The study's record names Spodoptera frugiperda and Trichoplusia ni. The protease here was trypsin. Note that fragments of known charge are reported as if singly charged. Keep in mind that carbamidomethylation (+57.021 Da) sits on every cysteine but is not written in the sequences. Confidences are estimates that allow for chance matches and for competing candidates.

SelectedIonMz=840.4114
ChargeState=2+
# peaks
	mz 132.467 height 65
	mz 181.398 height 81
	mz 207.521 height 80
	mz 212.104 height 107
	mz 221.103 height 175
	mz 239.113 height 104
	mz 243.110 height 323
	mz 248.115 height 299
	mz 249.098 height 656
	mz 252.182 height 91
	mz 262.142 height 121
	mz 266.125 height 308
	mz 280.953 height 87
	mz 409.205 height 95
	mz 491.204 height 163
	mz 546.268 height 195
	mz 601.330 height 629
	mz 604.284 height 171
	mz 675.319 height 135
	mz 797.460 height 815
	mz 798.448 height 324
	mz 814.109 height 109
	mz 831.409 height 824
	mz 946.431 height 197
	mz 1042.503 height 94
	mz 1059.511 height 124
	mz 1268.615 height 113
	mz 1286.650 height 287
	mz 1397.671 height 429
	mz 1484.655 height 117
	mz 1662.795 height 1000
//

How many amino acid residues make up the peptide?
14 residues.

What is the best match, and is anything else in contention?
1. QHQNLLDGVEHFDK (99%)

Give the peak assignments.
QN internal = 243.110 | b2-H2O = 248.115 | b2-NH3 = 249.098 | y2 = 262.142 | b2 = 266.125 | y3 = 409.205 | b4-NH3 = 491.204 | y4 = 546.268 | b5-NH3 = 604.284 | y5 = 675.319 | y7 = 831.409 | y8 = 946.431 | y9-NH3 = 1042.503 | y9 = 1059.511 | y11-H2O = 1268.615 | y11 = 1286.650 | y12-NH3 = 1397.671